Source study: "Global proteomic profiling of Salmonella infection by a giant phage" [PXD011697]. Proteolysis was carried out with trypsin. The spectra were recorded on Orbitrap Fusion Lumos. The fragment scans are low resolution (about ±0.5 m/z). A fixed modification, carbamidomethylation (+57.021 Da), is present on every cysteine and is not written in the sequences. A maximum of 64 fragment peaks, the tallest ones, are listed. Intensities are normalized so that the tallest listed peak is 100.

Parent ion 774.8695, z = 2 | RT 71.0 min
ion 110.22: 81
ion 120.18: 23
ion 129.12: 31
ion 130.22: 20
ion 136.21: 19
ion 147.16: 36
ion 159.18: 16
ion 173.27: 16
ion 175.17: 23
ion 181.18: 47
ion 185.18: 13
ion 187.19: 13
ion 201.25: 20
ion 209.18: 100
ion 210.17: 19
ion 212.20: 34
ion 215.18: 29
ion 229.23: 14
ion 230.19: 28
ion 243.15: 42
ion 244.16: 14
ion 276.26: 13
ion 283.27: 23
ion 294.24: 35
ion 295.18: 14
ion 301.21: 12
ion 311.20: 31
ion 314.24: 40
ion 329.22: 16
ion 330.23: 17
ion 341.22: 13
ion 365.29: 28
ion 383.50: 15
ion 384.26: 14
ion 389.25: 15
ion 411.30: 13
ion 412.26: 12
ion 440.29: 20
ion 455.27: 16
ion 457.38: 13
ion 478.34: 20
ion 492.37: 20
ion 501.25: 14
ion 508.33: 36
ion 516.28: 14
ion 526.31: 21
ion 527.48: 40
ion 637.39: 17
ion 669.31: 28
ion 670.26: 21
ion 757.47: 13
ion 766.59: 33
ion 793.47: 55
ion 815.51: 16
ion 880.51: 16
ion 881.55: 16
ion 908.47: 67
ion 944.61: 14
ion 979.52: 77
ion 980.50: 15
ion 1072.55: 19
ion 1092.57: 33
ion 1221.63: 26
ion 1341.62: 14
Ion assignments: y1 at 147.16, y2 at 294.24, y3 at 365.29, y4 at 478.34, y8 at 880.51, b2 at 209.18, b4 at 411.30, b6 at 669.31, b8²⁺ at 457.38, y1-H2O at 129.12, y2-H2O at 276.26, a2 at 181.18, imm. F at 120.18
Candidate sequences:
1. HASDEEPFSALAFK	99%
Calculated mass: 1547.7256 Da
Mass error: -0.8 ppm
Matched intensity: 24%
Precursor neutral mass: 1547.724 Da